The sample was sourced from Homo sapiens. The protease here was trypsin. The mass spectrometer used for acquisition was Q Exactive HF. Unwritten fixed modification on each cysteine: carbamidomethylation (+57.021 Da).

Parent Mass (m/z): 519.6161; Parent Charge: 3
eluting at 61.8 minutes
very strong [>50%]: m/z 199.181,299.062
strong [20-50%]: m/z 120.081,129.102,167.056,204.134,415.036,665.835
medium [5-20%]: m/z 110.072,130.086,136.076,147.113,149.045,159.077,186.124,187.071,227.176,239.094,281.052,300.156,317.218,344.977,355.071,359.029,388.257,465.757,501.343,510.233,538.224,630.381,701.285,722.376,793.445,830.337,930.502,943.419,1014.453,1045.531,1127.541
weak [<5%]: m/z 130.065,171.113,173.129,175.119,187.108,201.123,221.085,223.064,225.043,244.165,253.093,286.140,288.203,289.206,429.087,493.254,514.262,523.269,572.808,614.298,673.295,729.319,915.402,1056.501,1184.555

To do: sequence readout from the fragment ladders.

A precursor at m/z 519.6161 with charge 3+ means a neutral mass of 1555.826 Da.

y series read C-terminus first; origin at water plus a proton (19.018):
y1 147.113: +128.095 = K
y2 204.134: +57.021 = G
y3 317.218: +113.084 = L/I
y4 388.257: +71.039 = A
y5 501.343: +113.086 = L/I
y6 630.381: +129.038 = possibly E
y7 793.445: +163.064 = Y
y8 930.502: +137.057 = H
y9 1045.531: +115.029 = D
Spacing between the final y ion and MH+: 511.30 = residues not identified by this step

b ladder, starting at 1.007 for a proton, read from the N-terminus:
b2 227.176: +226.169 = possibly L/I + L/I
b ion 1056.501: +829.325 = residues not identified by this step

Between the cleavages of b 227.176 and y 1045.531, by the precursor mass: 285.13 = a mass that would fit E + R, or V + W

Result: [226.169 Da][285.13 Da]DHY[129.038 Da]LALGK, incomplete where a mass is shown. Any L could be I.

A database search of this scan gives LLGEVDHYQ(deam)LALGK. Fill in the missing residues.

226.169: LL, 226.168 by calculation
285.13: GEV, 285.132 by calculation
129.038: Q(deam), 129.043 by calculation
Calculated mass 1555.825 Da; observed 1555.826 Da.

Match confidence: firm, 99%
Annotated peaks: 147.11 = y1, 204.13 = y2, 317.22 = y3, 388.26 = y4, 501.34 = y5, 630.38 = y6, 793.45 = y7, 930.50 = y8, 465.76 = y8++, 1045.53 = y9, 523.27 = y9++, 572.81 = y10++, 665.84 = y12++, 722.38 = y13++, 227.18 = b2, 1056.50 = b9, 129.10 = y1-H2O, 130.09 = y1-NH3, 186.12 = y2-H2O, 187.11 = y2-NH3, 514.26 = y9-H2O++, 199.18 = a2, 159.08 = int. GE-CO, 171.11 = int. LG, 187.07 = int. GE, 253.09 = int. DH, 286.14 = int. GEV, 300.16 = int. LGE, 110.07 = immonium H, 136.08 = immonium Y